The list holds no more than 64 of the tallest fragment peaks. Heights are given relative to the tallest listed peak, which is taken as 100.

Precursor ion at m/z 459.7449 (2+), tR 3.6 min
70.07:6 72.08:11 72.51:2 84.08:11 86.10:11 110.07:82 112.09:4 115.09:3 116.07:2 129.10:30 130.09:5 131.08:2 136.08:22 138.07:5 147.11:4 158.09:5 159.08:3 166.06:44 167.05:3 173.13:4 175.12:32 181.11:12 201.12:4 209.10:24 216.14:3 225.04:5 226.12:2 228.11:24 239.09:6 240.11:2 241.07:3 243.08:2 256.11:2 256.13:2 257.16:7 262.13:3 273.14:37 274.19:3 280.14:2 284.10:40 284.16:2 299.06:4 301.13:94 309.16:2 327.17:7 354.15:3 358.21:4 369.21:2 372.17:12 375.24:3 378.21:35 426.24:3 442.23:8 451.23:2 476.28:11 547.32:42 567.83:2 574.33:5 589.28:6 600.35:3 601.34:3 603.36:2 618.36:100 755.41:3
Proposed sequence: YHAATTVR (very strong, 99%)
Elemental formula: C40H63N13O12
Calculated monoisotopic mass: 917.4719 Da
Precursor mass error: +3.6 ppm
Share of listed intensity explained: 68%
Bonds covered: 7 of 7
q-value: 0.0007
Protein: Uncharacterized protein (NITMOv2_4476, A0A0K2GIT2)
Position in protein: 124-131
Species: Nitrospira moscoviensis
Order not fixed by the main ion series: none
Fragment annotation: 72.08 [immonium V], 110.07 [immonium H], 112.09 [immonium R-NH3], 136.08 [immonium Y], 158.09 [y1-NH3], 173.13 [TV-CO internal], 175.12 [y1], 181.11 [HA-CO internal], 201.12 [TV internal], 209.10 [HA internal], 257.16 [y2-NH3], 273.14 [a2], 274.19 [y2], 280.14 [HAA internal], 301.13 [b2], 354.15 [b3-H2O], 358.21 [y3-NH3], 369.21 [y7-H2O^2], 372.17 [b3], 375.24 [y3], 378.21 [y7^2], 451.23 [p-NH3^2], 476.28 [y4], 547.32 [y5], 600.35 [y6-H2O], 618.36 [y6], 755.41 [y7]

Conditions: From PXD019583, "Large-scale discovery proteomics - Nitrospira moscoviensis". Sample origin: Nitrospira moscoviensis. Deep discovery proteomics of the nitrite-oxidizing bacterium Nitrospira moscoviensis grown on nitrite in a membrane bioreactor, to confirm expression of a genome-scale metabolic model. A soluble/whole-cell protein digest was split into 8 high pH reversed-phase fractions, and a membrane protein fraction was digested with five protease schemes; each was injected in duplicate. Conditions of this sample: strain: M-1; genome: NZ_CP011801.1; material: cells; medium: NOB mineral salts medium with nitrite; setting: membrane bioreactor, steady state; extract: membrane protein fraction (DDM solubilised). The protein sample was treated with trypsin for digestion. Run on Q Exactive.